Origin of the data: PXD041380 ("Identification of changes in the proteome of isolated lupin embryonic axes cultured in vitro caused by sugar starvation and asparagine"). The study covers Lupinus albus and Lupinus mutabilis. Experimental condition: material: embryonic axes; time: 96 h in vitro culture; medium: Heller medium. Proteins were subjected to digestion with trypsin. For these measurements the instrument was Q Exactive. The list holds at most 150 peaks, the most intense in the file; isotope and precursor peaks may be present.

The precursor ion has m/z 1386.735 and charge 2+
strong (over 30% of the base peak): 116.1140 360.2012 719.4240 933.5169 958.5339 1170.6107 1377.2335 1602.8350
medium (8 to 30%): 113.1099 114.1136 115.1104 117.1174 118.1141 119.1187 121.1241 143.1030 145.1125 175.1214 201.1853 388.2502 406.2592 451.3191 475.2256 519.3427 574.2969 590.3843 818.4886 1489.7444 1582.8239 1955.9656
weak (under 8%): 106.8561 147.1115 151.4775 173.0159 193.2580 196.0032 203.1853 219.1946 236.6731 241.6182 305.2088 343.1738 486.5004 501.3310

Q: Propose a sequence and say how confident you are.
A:
- [iTRAQ8plex]-TLAEVDQEGELLPDGTLLVDGQR	0.99

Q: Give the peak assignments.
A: reporter ion (113.1099) | reporter ion (114.1136) | reporter ion (115.1104) | reporter ion (116.1140) | reporter ion (117.1174) | reporter ion (118.1141) | reporter ion (119.1187) | y(1) (175.1214) | y(3)-17 (343.1738) | y(3) (360.2012) | b(1) (406.2592) | y(4) (475.2256) | b(2)-18 (501.3310) | b(2) (519.3427) | y(5) (574.2969) | b(3) (590.3843) | b(4) (719.4240) | b(5) (818.4886) | b(6) (933.5169) | y(9) (958.5339) | y(11) (1170.6107) | b(11) (1489.7444) | y(15) (1582.8239) | b(12) (1602.8350) | b(16)-17 (1955.9656)

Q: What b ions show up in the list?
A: b1, b2, b3, b4, b5, b6, b11 and b12.

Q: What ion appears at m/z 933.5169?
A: The peak at m/z 933.5169 comes from b(6), that is, the first 6 residues (TLAEVD), charge 1+.

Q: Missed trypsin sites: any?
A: No, none.